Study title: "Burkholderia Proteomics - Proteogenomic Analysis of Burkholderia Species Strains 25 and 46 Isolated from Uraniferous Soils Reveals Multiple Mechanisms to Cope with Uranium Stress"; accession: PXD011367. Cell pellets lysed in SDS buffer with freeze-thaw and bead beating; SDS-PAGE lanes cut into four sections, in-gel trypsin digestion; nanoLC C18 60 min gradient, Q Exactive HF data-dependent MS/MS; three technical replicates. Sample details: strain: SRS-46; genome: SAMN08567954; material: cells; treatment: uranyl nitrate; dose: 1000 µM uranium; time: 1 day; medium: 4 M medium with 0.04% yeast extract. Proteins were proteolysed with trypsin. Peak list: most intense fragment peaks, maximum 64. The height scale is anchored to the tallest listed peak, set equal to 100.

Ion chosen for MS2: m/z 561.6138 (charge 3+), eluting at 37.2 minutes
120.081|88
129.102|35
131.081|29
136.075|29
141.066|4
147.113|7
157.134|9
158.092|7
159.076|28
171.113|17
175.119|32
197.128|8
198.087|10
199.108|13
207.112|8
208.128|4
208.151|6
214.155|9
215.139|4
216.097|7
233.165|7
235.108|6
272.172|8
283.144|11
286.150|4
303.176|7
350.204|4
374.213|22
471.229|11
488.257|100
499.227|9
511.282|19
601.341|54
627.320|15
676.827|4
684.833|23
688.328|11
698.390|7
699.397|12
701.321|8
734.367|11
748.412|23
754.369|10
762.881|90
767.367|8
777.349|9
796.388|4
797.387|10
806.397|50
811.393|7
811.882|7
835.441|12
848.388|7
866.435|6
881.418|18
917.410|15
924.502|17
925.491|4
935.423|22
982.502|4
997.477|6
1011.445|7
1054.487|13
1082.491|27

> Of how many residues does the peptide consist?
A total of 15 residues.

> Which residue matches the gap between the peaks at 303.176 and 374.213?
A difference of 71.037 is observed; it matches alanine (A), residue mass 71.037.

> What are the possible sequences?
ASGVDRDFSFINAQR (confidence 99%)

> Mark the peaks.
| m/z | ion |
|---|---|
| 488.26 | y4 |
| 762.88 | y13++ |
| 120.08 | imm. F |
| 601.34 | y5 |
| 806.40 | y14++ |
| 175.12 | y1 |
| 131.08 | a2 |
| 159.08 | b2 |
| 1082.49 | b10 |
| 684.83 | y11++ |
| 748.41 | y6 |
| 935.42 | b9 |
| 374.21 | y3 |
| 917.41 | b9-H2O |
| 627.32 | y10++ |
| 1054.49 | a10 |
| 835.44 | y7 |
| 471.23 | y4-NH3 |
| 734.37 | y12++ |
| 198.09 | b3-H2O |
| 754.37 | y13-NH3++ |
| 797.39 | y14-H2O++ |
| 701.32 | b7 |
| 207.11 | FS-CO internal |
| 303.18 | y2 |
| 848.39 | b8 |
| 158.09 | y1-NH3 |
| 216.10 | b3 |
| 235.11 | FS internal |
| 286.15 | y2-NH3 |
| 982.50 | y8 |
| 141.07 | b2-H2O |